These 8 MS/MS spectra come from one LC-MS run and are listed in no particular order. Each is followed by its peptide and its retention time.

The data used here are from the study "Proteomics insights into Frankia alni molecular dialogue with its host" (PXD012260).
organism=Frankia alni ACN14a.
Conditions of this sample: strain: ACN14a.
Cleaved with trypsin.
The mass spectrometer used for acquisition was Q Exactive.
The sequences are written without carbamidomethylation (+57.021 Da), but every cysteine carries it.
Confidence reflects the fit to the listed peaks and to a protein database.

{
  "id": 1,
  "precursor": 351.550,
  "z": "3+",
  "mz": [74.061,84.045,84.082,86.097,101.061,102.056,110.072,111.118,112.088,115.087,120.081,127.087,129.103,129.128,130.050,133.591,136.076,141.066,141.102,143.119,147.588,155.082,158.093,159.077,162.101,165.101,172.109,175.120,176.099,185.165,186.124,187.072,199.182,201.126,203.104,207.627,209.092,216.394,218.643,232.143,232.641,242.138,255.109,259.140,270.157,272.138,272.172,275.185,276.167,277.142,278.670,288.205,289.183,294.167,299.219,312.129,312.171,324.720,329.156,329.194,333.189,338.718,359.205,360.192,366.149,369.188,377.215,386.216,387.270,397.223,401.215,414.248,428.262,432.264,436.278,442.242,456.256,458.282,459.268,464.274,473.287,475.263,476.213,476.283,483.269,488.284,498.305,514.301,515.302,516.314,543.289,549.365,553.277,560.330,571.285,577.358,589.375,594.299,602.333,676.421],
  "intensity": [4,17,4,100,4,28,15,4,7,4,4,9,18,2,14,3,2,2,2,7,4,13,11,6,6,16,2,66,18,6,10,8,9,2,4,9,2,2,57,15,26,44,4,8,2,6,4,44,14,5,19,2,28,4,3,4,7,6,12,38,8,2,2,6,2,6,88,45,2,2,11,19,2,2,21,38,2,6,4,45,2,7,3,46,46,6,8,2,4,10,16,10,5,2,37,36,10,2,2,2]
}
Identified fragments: 175.120 -> y_1, 276.167 -> y_2, 377.215 -> y_3, 476.283 -> y_4, 294.167 -> b_2, 147.588 -> b_2²⁺, 176.099 -> b_3²⁺, 464.274 -> b_4, 232.641 -> b_4²⁺, 577.358 -> b_5, 289.183 -> b_5²⁺, 676.421 -> b_6, 338.718 -> b_6²⁺, 158.093 -> y_1-NH3, 259.140 -> y_2-NH3, 359.205 -> y_3-H2O, 360.192 -> y_3-NH3, 277.142 -> b_2-NH3, 560.330 -> b_5-NH3, 436.278 -> a_4, 549.365 -> a_5, 74.061 -> imm. T, 86.097 -> imm. L/I, 110.072 -> imm. H, 112.088 -> imm. R-NH3
Sequences that fit:
  HRGILVTTR 99%
Probably mixed in: DRGLEPGPGR (3+, m/z 351.85): 232.143 -> y_2, 272.138 -> b_2, 329.156 -> b_3, 329.194 -> y_3, 386.216 -> y_4, 442.242 -> b_4, 483.269 -> y_5, 571.285 -> b_5
Recorded at 14.6 min

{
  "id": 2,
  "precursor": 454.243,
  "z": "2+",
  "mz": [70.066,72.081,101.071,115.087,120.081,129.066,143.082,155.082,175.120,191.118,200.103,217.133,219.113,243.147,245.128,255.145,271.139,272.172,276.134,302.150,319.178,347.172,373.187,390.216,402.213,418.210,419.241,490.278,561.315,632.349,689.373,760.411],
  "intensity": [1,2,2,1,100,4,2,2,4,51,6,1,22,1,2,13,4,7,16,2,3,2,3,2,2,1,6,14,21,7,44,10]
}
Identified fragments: 175.120 -> y_1, 272.172 -> y_2, 419.241 -> y_3, 490.278 -> y_4, 561.315 -> y_5, 632.349 -> y_6, 689.373 -> y_7, 760.411 -> y_8, 219.113 -> b_2, 276.134 -> b_3, 347.172 -> b_4, 418.210 -> b_5, 255.145 -> y_2-NH3, 402.213 -> y_3-NH3, 191.118 -> a_2, 319.178 -> a_4, 390.216 -> a_5, 101.071 -> internal AG-CO, 115.087 -> internal AA-CO, 129.066 -> internal AG, 143.082 -> internal AA, 200.103 -> internal AGA, 217.133 -> internal FP-CO, 245.128 -> internal FP, 271.139 -> internal AGAA, 70.066 -> imm. P, 120.081 -> imm. F
Sequences that fit:
  FAGAAAFPR 99%
Recorded at 34.5 min

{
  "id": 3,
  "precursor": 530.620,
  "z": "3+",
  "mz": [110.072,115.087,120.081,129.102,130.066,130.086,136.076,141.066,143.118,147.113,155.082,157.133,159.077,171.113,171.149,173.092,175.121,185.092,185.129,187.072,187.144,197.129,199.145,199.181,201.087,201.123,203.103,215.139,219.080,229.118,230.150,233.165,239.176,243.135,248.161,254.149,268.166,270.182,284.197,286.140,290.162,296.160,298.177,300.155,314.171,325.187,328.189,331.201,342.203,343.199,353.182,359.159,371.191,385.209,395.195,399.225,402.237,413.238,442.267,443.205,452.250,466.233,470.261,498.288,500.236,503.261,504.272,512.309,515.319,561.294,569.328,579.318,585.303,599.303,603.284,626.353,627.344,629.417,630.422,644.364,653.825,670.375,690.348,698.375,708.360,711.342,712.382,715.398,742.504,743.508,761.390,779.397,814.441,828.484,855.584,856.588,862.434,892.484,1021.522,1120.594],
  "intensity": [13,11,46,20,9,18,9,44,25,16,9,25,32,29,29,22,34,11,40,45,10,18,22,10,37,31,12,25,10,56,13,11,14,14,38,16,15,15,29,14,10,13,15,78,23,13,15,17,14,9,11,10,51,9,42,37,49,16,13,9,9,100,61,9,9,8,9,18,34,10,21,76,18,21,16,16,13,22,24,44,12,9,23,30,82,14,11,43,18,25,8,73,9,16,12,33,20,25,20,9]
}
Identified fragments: 147.113 -> y_1, 248.161 -> y_2, 395.195 -> y_3, 466.233 -> y_4, 579.318 -> y_5, 290.162 -> y_5²⁺, 708.360 -> y_6, 779.397 -> y_7, 892.484 -> y_8, 1021.522 -> y_9, 1120.594 -> y_10, 187.072 -> b_2, 300.155 -> b_3, 371.191 -> b_4, 470.261 -> b_5, 569.328 -> b_6, 698.375 -> b_7, 129.102 -> y_1-H2O, 130.086 -> y_1-NH3, 230.150 -> y_2-H2O, 402.237 -> y_4-CH4SO, 515.319 -> y_5-CH4SO, 644.364 -> y_6-CH4SO, 690.348 -> y_6-H2O, 715.398 -> y_7-CH4SO, 761.390 -> y_7-H2O, 828.484 -> y_8-CH4SO, 353.182 -> b_4-H2O, 452.250 -> b_5-H2O, 159.077 -> a_2, 343.199 -> a_4, 442.267 -> a_5, 670.375 -> a_7, 270.182 -> internal AVV, 284.197 -> internal LAV, 296.160 -> internal ELA-H2O, 314.171 -> internal ELA, 328.189 -> internal VVE, 342.203 -> internal VEL, 385.209 -> internal AELA, 399.225 -> internal DLAV, 413.238 -> internal VELA
Sequences that fit:
  ADLAVVELAELAM[Oxidation]TK 99%
Recorded at 58.1 min

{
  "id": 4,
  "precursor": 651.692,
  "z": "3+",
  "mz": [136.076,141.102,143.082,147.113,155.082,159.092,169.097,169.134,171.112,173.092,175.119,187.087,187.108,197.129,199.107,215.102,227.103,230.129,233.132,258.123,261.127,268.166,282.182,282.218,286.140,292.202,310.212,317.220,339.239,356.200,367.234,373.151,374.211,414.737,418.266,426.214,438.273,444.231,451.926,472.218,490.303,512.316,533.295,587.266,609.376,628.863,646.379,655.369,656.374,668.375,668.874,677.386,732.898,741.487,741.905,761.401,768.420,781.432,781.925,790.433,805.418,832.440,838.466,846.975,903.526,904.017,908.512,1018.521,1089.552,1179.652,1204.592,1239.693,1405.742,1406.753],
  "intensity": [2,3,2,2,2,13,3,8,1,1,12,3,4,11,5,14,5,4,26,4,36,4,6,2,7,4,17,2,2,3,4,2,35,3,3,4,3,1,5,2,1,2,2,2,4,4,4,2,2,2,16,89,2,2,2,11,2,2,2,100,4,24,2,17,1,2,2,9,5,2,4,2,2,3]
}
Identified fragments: 175.119 -> y_1, 805.418 -> y_7, 628.863 -> y_11²⁺, 677.386 -> y_12²⁺, 741.905 -> y_13²⁺, 790.433 -> y_14²⁺, 846.975 -> y_15²⁺, 261.127 -> b_2, 374.211 -> b_3, 1239.693 -> y_11-NH3, 668.375 -> y_12-H2O²⁺, 668.874 -> y_12-NH3²⁺, 732.898 -> y_13-H2O²⁺, 781.432 -> y_14-H2O²⁺, 781.925 -> y_14-NH3²⁺, 838.466 -> y_15-NH3²⁺, 197.129 -> b_2-CH4SO, 310.212 -> b_3-CH4SO, 356.200 -> b_3-H2O, 233.132 -> a_2, 155.082 -> internal PG, 199.107 -> internal PE-CO, 227.103 -> internal PE
Sequences that fit:
  M[Oxidation]LLPEPPVVRPGVFTER 99%
Recorded at 51.0 min

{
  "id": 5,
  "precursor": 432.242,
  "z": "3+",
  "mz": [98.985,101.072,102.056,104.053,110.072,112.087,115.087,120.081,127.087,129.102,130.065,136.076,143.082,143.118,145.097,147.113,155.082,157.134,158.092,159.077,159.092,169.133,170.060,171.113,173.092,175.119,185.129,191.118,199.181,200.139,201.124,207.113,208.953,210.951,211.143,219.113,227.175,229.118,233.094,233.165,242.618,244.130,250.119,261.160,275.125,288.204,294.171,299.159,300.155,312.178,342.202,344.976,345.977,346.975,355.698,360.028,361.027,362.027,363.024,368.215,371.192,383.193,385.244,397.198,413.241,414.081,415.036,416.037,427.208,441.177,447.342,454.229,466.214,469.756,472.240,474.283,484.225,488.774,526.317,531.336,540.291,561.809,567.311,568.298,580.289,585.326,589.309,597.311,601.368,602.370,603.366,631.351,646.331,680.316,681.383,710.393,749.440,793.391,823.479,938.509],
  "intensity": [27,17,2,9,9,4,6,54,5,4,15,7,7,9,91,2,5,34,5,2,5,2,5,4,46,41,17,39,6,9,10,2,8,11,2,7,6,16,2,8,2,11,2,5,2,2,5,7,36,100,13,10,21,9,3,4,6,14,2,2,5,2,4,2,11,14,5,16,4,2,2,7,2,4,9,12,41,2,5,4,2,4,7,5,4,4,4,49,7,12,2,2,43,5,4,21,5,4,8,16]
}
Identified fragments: 175.119 -> y_1, 312.178 -> y_2, 427.208 -> y_3, 484.225 -> y_4, 242.618 -> y_4²⁺, 597.311 -> y_5, 299.159 -> y_5²⁺, 710.393 -> y_6, 355.698 -> y_6²⁺, 823.479 -> y_7, 938.509 -> y_8, 469.756 -> y_8²⁺, 173.092 -> b_2, 244.130 -> b_3, 472.240 -> b_5, 585.326 -> b_6, 158.092 -> y_1-NH3, 466.214 -> y_4-H2O, 580.289 -> y_5-NH3, 155.082 -> b_2-H2O, 454.229 -> b_5-H2O, 567.311 -> b_6-H2O, 145.097 -> a_2, 115.087 -> internal AA-CO, 143.082 -> internal AA, 143.118 -> internal LG-CO, 157.134 -> internal AL-CO, 171.113 -> internal LG, 185.129 -> internal AL, 199.181 -> internal LL-CO, 201.124 -> internal LD-CO, 227.175 -> internal LL, 229.118 -> internal LD, 300.155 -> internal ALD, 342.202 -> internal LDL, 371.192 -> internal AALD, 413.241 -> internal ALDL, 110.072 -> imm. H, 112.087 -> imm. R-NH3
Sequences that fit:
  TAALDLLLGDHR 99%
Recorded at 51.9 min

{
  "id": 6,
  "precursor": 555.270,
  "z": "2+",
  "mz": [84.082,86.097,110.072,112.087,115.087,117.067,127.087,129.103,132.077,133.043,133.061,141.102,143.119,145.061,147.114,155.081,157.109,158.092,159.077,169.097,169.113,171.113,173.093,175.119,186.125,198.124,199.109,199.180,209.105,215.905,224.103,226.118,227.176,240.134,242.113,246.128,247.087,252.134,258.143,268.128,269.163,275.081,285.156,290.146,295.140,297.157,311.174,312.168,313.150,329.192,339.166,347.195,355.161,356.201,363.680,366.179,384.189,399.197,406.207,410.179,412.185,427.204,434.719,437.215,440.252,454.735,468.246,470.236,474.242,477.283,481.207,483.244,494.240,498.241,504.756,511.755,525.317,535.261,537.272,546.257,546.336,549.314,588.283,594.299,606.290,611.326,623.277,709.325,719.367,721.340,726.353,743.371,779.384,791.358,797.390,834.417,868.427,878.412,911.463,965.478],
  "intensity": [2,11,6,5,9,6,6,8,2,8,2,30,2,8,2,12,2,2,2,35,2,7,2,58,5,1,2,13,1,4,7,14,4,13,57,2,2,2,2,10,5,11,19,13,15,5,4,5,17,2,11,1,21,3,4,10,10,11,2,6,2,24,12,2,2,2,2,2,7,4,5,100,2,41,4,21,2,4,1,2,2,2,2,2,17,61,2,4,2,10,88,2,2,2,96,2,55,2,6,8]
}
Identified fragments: 175.119 -> y_1, 290.146 -> y_2, 427.204 -> y_3, 498.241 -> y_4, 611.326 -> y_5, 726.353 -> y_6, 363.680 -> y_6²⁺, 797.390 -> y_7, 399.197 -> y_7²⁺, 868.427 -> y_8, 434.719 -> y_8²⁺, 965.478 -> y_9, 483.244 -> y_9²⁺, 511.755 -> y_10²⁺, 145.061 -> b_2, 242.113 -> b_3, 313.150 -> b_4, 384.189 -> b_5, 157.109 -> y_1-H2O, 158.092 -> y_1-NH3, 410.179 -> y_3-NH3, 709.325 -> y_6-NH3, 779.384 -> y_7-H2O, 474.242 -> y_9-H2O²⁺, 224.103 -> b_3-H2O, 295.140 -> b_4-H2O, 366.179 -> b_5-H2O, 481.207 -> b_6-H2O, 117.067 -> a_2, 285.156 -> a_4, 127.087 -> internal GP-CO, 141.102 -> internal PA-CO, 155.081 -> internal GP, 169.097 -> internal PA, 209.105 -> internal AH, 226.118 -> internal GPA, 240.134 -> internal PAA, 297.157 -> internal GPAA, 355.161 -> internal PAAD, 437.215 -> internal DLAH, 468.246 -> internal PAADL, 86.097 -> imm. L/I, 110.072 -> imm. H, 112.087 -> imm. R-NH3
Sequences that fit:
  SGPAADLAHDR 99%
Recorded at 16.2 min

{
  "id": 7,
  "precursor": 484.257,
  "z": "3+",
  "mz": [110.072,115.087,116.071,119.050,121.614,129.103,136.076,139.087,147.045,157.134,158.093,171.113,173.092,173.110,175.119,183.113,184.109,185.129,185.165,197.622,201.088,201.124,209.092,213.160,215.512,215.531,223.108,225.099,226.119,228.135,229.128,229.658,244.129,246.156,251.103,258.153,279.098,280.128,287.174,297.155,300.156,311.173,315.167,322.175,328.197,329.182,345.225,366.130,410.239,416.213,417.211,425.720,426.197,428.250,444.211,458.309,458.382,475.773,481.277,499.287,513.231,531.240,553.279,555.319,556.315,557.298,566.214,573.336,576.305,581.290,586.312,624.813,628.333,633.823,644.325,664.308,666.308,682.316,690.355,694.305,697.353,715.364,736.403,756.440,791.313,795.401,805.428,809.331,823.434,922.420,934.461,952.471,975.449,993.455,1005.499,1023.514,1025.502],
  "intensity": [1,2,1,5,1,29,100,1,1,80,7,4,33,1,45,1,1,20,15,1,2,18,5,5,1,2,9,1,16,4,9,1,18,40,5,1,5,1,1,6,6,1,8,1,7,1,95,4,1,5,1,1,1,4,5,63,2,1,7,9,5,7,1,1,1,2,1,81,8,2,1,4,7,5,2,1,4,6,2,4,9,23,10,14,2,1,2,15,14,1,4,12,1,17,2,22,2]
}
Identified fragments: 175.119 -> y_1, 246.156 -> y_2, 345.225 -> y_3, 458.309 -> y_4, 229.658 -> y_4²⁺, 573.336 -> y_5, 287.174 -> y_5²⁺, 736.403 -> y_6, 823.434 -> y_7, 952.471 -> y_8, 1023.514 -> y_9, 576.305 -> y_10²⁺, 633.823 -> y_11²⁺, 690.355 -> y_12²⁺, 185.129 -> b_2, 300.156 -> b_3, 428.250 -> b_4, 499.287 -> b_5, 628.333 -> b_6, 715.364 -> b_7, 993.455 -> b_9, 158.093 -> y_1-NH3, 229.128 -> y_2-NH3, 328.197 -> y_3-NH3, 556.315 -> y_5-NH3, 805.428 -> y_7-H2O, 934.461 -> y_8-H2O, 1005.499 -> y_9-H2O, 624.813 -> y_11-H2O²⁺, 410.239 -> b_4-H2O, 481.277 -> b_5-H2O, 697.353 -> b_7-H2O, 975.449 -> b_9-H2O, 157.134 -> a_2, 171.113 -> internal VA, 173.092 -> internal AE-CO, 185.165 -> internal IV-CO, 201.088 -> internal AE, 213.160 -> internal IV, 223.108 -> internal SY-CO, 244.129 -> internal DK, 251.103 -> internal SY, 279.098 -> internal YD, 311.173 -> internal KAE-H2O, 315.167 -> internal DKA, 329.182 -> internal KAE, 366.130 -> internal SYD, 416.213 -> internal KAES, 444.211 -> internal DKAE, 136.076 -> imm. Y
Sequences that fit:
  ALDKAESYDIVAR 99%
Recorded at 31.6 min

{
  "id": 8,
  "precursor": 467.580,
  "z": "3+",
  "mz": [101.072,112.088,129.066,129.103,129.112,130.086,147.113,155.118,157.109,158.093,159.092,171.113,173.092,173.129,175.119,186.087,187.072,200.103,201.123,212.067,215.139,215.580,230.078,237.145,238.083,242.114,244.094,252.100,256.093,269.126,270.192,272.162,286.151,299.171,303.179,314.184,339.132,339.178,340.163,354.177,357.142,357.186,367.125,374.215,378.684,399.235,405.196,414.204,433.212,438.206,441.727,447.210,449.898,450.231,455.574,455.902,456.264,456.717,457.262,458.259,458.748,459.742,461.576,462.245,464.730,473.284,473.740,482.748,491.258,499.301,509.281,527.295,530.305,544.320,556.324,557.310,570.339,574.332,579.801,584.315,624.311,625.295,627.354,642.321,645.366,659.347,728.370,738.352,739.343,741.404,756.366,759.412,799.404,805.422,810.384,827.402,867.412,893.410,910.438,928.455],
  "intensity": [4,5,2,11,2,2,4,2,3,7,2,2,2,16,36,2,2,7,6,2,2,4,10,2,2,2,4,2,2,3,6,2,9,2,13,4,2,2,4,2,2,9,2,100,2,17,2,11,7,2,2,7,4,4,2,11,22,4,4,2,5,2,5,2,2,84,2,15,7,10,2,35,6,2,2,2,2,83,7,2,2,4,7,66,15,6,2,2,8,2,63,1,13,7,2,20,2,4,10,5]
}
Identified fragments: 175.119 -> y_1, 303.179 -> y_2, 374.215 -> y_3, 473.284 -> y_4, 237.145 -> y_4²⁺, 574.332 -> y_5, 645.366 -> y_6, 759.412 -> y_7, 270.192 -> b_2, 399.235 -> b_3, 527.295 -> b_5, 642.321 -> b_6, 756.366 -> b_7, 378.684 -> b_7²⁺, 827.402 -> b_8, 414.204 -> b_8²⁺, 928.455 -> b_9, 464.730 -> b_9²⁺, 157.109 -> y_1-H2O, 158.093 -> y_1-NH3, 286.151 -> y_2-NH3, 357.186 -> y_3-NH3, 556.324 -> y_5-H2O, 557.310 -> y_5-NH3, 627.354 -> y_6-H2O, 314.184 -> y_6-H2O²⁺, 741.404 -> y_7-H2O, 509.281 -> b_5-H2O, 624.311 -> b_6-H2O, 625.295 -> b_6-NH3, 738.352 -> b_7-H2O, 739.343 -> b_7-NH3, 405.196 -> b_8-H2O²⁺, 910.438 -> b_9-H2O, 129.112 -> a_1, 499.301 -> a_5, 728.370 -> a_7, 799.404 -> a_8, 461.576 -> parent-H2O³⁺, 129.066 -> internal GA, 171.113 -> internal VA, 173.092 -> internal AT, 173.129 -> internal TV-CO, 186.087 -> internal NA, 187.072 -> internal EG, 200.103 -> internal AQ, 201.123 -> internal TV, 230.078 -> internal DN, 244.094 -> internal GAD, 272.162 -> internal ATV, 299.171 -> internal VAQ, 101.072 -> imm. Q, 112.088 -> imm. R-NH3
Sequences that fit:
  RIEGADNATVAQR 99%
Recorded at 14.7 min